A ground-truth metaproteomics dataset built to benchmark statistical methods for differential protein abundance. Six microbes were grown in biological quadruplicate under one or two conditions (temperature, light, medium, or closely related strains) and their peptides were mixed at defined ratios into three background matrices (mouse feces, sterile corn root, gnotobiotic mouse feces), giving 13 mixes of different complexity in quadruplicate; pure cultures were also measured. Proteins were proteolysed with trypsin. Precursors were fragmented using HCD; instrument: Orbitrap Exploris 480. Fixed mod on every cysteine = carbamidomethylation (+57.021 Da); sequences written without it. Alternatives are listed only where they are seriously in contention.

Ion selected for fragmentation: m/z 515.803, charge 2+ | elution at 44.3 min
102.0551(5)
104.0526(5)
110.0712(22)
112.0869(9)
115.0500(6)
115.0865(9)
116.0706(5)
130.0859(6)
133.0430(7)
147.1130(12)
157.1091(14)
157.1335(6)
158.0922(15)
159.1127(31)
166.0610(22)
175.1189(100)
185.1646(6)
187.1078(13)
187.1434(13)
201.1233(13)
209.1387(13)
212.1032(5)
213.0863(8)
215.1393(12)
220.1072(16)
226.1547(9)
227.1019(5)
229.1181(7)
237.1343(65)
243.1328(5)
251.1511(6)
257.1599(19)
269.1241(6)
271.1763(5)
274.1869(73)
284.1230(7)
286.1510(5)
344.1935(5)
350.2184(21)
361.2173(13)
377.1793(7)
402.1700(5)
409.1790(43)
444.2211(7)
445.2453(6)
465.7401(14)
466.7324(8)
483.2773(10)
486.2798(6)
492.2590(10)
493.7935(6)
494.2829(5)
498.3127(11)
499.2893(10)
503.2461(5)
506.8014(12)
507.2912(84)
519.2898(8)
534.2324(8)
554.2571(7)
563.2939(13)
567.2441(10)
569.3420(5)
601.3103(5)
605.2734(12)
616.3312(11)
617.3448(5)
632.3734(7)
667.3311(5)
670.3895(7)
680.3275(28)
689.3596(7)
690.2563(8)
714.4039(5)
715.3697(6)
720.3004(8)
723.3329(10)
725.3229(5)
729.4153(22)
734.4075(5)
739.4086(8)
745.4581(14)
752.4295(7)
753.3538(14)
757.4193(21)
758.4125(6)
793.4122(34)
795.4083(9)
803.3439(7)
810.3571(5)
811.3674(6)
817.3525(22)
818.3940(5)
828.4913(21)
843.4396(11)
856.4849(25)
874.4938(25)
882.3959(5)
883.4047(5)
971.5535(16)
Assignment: RELLGTSVR
Estimated probability: 99%
Modifications: none; Formula: C43H79N15O14; Calculated mass: 1029.5931 Da; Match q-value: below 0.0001; Precursor neutral mass: 1029.591 Da
Labelled peaks: 102.06 -> imm(E), 112.09 -> imm(R-NH3), 157.11 -> y_1-H2O, 158.09 -> y_1-NH3, 175.12 -> y_1, 257.16 -> y_2-NH3, 269.12 -> b_2-NH3, 274.19 -> y_2, 286.15 -> b_2, 344.19 -> y_3-NH3, 361.22 -> y_3, 445.25 -> y_4-NH3, 506.80 -> parent-H2O(2+), 507.29 -> parent-NH3(2+), 519.29 -> y_5, 569.34 -> b_5, 632.37 -> y_6, 670.39 -> b_6, 739.41 -> b_7-H2O, 745.46 -> y_7, 757.42 -> b_7, 828.49 -> a_8, 856.48 -> b_8, 874.49 -> y_8
Apparently also in the isolation window: GGPPKPQASCAMSVR/3 at m/z 514.92, with 115.05 -> b_2, 212.10 -> b_3, 492.26 -> y_4, 563.29 -> y_5, 810.36 -> y_7